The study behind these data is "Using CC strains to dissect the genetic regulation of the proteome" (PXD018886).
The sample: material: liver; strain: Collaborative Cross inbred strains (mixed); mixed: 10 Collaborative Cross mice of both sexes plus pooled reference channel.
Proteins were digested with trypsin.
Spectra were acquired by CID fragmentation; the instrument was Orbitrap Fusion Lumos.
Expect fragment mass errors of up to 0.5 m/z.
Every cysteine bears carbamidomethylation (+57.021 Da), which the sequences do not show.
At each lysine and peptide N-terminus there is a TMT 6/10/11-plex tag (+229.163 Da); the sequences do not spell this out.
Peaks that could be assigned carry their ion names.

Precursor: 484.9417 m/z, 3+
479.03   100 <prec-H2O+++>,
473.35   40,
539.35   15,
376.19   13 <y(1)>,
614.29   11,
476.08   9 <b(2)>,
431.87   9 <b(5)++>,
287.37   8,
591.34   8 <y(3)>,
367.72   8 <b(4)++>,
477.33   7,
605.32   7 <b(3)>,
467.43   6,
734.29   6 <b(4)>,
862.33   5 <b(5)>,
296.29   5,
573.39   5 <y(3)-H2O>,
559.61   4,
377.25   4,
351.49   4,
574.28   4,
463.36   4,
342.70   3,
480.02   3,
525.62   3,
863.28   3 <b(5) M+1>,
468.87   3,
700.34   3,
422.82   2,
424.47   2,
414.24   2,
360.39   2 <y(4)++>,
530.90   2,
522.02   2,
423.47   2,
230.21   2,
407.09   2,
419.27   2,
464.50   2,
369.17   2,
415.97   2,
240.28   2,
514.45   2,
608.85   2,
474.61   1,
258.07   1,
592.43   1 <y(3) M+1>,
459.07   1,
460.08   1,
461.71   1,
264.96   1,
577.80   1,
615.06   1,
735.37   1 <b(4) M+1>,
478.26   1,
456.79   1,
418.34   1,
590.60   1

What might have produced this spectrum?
{"FVEEQNTK": "99%"}